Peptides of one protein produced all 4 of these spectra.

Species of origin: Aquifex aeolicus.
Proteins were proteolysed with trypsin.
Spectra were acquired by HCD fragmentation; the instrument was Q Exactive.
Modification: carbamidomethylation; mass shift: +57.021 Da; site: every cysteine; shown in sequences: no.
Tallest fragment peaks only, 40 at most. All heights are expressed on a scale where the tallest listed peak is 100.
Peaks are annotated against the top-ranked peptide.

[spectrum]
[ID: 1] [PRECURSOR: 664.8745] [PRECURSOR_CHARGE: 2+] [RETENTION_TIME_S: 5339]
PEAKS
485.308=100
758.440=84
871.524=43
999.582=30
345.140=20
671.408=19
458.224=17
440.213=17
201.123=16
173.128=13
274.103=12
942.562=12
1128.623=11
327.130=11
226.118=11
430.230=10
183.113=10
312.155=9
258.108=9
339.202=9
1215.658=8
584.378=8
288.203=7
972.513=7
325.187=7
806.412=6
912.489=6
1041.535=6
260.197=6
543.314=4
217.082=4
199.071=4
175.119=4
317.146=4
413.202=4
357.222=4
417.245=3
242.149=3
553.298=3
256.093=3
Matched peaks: 173.128 -> a2, 183.113 -> b2-H2O, 199.071 -> int. SE-H2O, 201.123 -> b2, 217.082 -> int. SE, 226.118 -> int. PQ, 242.149 -> int. QL, 256.093 -> int. SEG-H2O, 258.108 -> int. EGA, 260.197 -> y2, 274.103 -> int. SEG, 312.155 -> b3-H2O, 325.187 -> int. VPQ, 339.202 -> int. PQL, 345.140 -> int. SEGA, 430.230 -> a5, 440.213 -> b5-H2O, 458.224 -> b5, 485.308 -> y4, 553.298 -> b6-H2O, 584.378 -> y5, 671.408 -> y6, 758.440 -> y7, 871.524 -> y8, 942.562 -> y9, 999.582 -> y10, 1128.623 -> y11, 1215.658 -> y12
Match: LSEGAISSVPQLK - 99%

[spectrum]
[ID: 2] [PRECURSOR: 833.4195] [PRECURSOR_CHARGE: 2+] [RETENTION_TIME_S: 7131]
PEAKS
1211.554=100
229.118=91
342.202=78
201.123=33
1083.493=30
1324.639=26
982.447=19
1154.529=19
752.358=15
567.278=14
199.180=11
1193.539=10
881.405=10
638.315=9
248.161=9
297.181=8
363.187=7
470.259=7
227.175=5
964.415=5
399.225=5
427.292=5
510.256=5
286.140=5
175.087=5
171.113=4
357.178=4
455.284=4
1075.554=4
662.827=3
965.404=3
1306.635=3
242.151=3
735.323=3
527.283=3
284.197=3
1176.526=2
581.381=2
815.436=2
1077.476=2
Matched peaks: 171.113 -> int. IG, 199.180 -> int. LL-CO, 201.123 -> a2, 227.175 -> int. LL, 229.118 -> b2, 242.151 -> int. IGA, 248.161 -> y2, 284.197 -> int. LIG, 342.202 -> b3, 363.187 -> y3, 427.292 -> a4, 455.284 -> b4, 510.256 -> y4, 567.278 -> y5, 638.315 -> y6, 662.827 -> y13^2+, 752.358 -> y7, 881.405 -> y8, 982.447 -> y9, 1083.493 -> y10, 1154.529 -> y11, 1193.539 -> y12-H2O, 1211.554 -> y12, 1306.635 -> y13-H2O, 1324.639 -> y13
Match: DLLIGATTENAGFDTK - 99%

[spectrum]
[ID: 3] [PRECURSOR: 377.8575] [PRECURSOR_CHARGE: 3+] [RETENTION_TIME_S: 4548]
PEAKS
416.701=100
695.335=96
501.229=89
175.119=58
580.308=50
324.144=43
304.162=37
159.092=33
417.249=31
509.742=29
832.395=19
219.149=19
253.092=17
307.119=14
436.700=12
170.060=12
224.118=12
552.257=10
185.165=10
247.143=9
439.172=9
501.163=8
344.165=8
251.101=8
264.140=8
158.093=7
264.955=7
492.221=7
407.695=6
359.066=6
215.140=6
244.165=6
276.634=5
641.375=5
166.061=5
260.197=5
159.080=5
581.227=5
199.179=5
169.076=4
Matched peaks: 158.093 -> y1-NH3, 159.092 -> Imm-W, 175.119 -> y1, 253.092 -> int. HD, 276.634 -> b4^2+, 304.162 -> y2, 324.144 -> int. WH, 407.695 -> y6-H2O^2+, 416.701 -> y6^2+, 417.249 -> y3, 439.172 -> int. WHD, 501.229 -> y7-NH3^2+, 509.742 -> y7^2+, 552.257 -> b4, 580.308 -> y4, 695.335 -> y5, 832.395 -> y6
Match: LWHDYLER - 99%

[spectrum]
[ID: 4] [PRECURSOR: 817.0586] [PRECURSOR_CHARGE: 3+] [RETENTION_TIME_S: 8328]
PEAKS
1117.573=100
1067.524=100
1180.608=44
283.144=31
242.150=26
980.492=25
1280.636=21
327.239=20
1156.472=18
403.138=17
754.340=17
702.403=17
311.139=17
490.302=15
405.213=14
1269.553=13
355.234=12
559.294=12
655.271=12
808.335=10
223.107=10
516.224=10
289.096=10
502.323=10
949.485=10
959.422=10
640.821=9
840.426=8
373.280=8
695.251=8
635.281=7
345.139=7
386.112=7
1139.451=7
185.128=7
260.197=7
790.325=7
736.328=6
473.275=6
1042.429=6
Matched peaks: 260.197 -> y2, 283.144 -> a2, 289.096 -> int. CQ, 311.139 -> b2, 345.139 -> int. SQE, 373.280 -> y3, 403.138 -> int. CQN, 502.323 -> y4, 516.224 -> int. CQNL, 655.271 -> b5, 702.403 -> y6, 736.328 -> b6-H2O, 754.340 -> b6, 980.492 -> y8, 1042.429 -> b8, 1067.524 -> y9, 1139.451 -> b9-NH3, 1156.472 -> b9, 1180.608 -> y10, 1269.553 -> b10
Match: FYSQEVCQNLISYDAEELLK - 99%

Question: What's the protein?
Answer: FAD dependent oxidoreductase domain-containing protein (aq_707, O66924).

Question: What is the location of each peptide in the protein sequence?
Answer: LWHDYLER (66-73), FYSQEVCQNLISYDAEELLK (107-126), DLLIGATTENAGFDTK (245-260), LSEGAISSVPQLK (269-281).

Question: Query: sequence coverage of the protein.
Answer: Covered: 57 of 353 residues = 16%.